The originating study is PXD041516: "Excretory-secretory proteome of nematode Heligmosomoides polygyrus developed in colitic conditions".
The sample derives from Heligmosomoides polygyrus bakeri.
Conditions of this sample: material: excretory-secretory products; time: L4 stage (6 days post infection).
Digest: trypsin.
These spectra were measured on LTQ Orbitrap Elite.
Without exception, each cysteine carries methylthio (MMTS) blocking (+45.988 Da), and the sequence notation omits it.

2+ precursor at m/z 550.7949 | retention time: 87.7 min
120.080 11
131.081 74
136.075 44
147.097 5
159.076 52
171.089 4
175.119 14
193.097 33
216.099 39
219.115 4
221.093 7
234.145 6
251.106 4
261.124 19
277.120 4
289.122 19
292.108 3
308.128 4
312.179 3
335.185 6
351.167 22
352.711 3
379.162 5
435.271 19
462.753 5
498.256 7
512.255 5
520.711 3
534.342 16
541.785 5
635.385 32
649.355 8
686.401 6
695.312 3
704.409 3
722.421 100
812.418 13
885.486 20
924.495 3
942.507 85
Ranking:
1. SAGYSTVFLR [probable]
Mods: none
Elemental formula: C50H77N13O15
Calculated mass: 1099.5662 Da
Precursor error: +8.2 ppm
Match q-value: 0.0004
Taxon: Heligmosomoides polygyrus
Neutral mass: 1099.575 Da
Stretches of unproven order: S1-A2, F8-L9
Fragment assignments: 175.119 = y1+, 435.271 = y3+, 534.342 = y4+, 635.385 = y5+, 722.421 = y6+, 885.486 = y7+, 942.507 = y8+, 159.076 = b2+, 216.099 = b3+, 379.162 = b4+, 704.409 = y6-H2O+, 352.711 = y6-H2O++, 924.495 = y8-H2O+, 462.753 = y8-H2O++, 131.081 = a2+, 351.167 = a4+, 541.785 = precursor-H2O++, 193.097 = int GY-CO, 221.093 = int GY, 120.080 = F immonium, 136.075 = Y immonium